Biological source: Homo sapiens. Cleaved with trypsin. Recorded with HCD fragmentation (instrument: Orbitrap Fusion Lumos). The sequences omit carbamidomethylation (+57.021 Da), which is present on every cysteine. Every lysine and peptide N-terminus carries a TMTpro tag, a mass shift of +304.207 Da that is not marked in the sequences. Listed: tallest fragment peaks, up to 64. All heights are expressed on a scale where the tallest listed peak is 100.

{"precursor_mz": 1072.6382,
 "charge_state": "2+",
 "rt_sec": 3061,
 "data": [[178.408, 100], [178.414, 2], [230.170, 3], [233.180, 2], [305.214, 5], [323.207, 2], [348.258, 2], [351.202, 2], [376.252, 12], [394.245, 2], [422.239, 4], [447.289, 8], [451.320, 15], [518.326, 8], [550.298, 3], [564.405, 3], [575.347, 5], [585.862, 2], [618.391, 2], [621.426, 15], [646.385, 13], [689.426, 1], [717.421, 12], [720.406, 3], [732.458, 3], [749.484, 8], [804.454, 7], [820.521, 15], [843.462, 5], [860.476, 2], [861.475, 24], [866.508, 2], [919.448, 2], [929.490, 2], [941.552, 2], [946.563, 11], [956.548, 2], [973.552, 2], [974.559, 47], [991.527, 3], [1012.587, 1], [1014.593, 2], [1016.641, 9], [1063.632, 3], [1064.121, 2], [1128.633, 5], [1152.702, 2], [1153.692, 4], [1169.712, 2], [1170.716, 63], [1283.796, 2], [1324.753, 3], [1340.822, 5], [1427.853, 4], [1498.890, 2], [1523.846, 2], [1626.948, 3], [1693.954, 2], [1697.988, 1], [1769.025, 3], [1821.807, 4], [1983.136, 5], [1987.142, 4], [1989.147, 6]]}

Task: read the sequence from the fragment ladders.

The precursor ion (m/z 1072.6382, charge 2+) has a neutral mass of 2143.262 Da.

Stepping through the y ions from the C-terminus, beginning from water plus a proton (19.018):
y1 451.320: +432.302 = K(+304.21)
y2 564.405: +113.085 = L/I
y3 621.426: +57.021 = G
y4 749.484: +128.058 = Q
y5 820.521: +71.037 = A
y7 1016.641: +196.120 = a gap (could be P + V, in either order)
y9 1170.716: +154.075 = a gap (could be G + P, in either order)
y10 1283.796: +113.080 = L/I
y11 1340.822: +57.026 = G
y12 1427.853: +87.031 = S
y13 1498.890: +71.037 = A
y(n) 1626.948: +128.058 = a gap (could be Q, or A + G, in either order)
y(n) 1697.988: +71.040 = A
y(n) 1769.025: +71.037 = A
Whole peptide (MH+) minus the last y ion: 375.24 = A with the terminal +304.21

Series: b; read from: N-terminus; start: a proton (1.007):
b1 376.252: +375.245 = A with the terminal +304.21
b2 447.289: +71.037 = A
b3 518.326: +71.037 = A
b4 575.347: +57.021 = G
b5 646.385: +71.038 = A
b6 717.421: +71.036 = A
b7 804.454: +87.033 = S
b8 861.475: +57.021 = G
b9 974.559: +113.084 = L/I
b11 1128.633: +154.074 = a gap (could be G + P, in either order)
b13 1324.753: +196.120 = a gap (could be P + V, in either order)
b15 1523.846: +199.093 = a gap (could be A + Q, in either order)
b17 1693.954: +170.108 = a gap (could be A + V, or G + L/I, in either order)
The last b ion falls 432.30 short of MH+ minus water, which corresponds to K(+304.21)

Sequence with mass gaps: AAAGAASGL<gap 154.074><gap 196.120>AQGLK. Each L may be isoleucine.

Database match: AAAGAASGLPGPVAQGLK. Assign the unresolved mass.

154.074 Da is PG, whose residues add up to 154.074.
196.120 Da is PV, whose residues add up to 196.121.
Peptide mass: 2143.261 Da (calculated).

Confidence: 99%
Fragment matches:
| m/z | ion |
|---|---|
| 1170.72 | y(9) |
| 974.56 | b(9) |
| 861.48 | b(8) |
| 451.32 | y(1) |
| 820.52 | y(5) |
| 621.43 | y(3) |
| 646.39 | b(5) |
| 717.42 | b(6) |
| 376.25 | b(1) |
| 946.56 | a(9) |
| 1016.64 | y(7) |
| 447.29 | b(2) |
| 518.33 | b(3) |
| 749.48 | y(4) |
| 804.45 | b(7) |
| 1340.82 | y(11) |
| 305.21 | tag ion |
| 575.35 | b(4) |
| 843.46 | b(8)-H2O |
| 1128.63 | b(11) |
| 1153.69 | y(9)-NH3 |
| 1427.85 | y(12) |
| 422.24 | int. PGPVA |
| 732.46 | y(4)-NH3 |
| 550.30 | int. PGPVAQ |
| 564.41 | y(2) |
| 1063.63 | p-H2O^2+ |
| 1324.75 | b(13) |
| 1626.95 | y(15) |
| 1769.03 | y(17) |
| 1064.12 | p-NH3^2+ |
| 585.86 | y(9)^2+ |
| 1523.85 | b(15) |
| 1693.95 | b(17) |
| 348.26 | a(1) |
| 956.55 | b(9)-H2O |
| 1283.80 | y(10) |
| 1498.89 | y(13) |
| 618.39 | a(5) |
| 351.20 | int. PGPV |
| 1697.99 | y(16) |
| 689.43 | a(6) |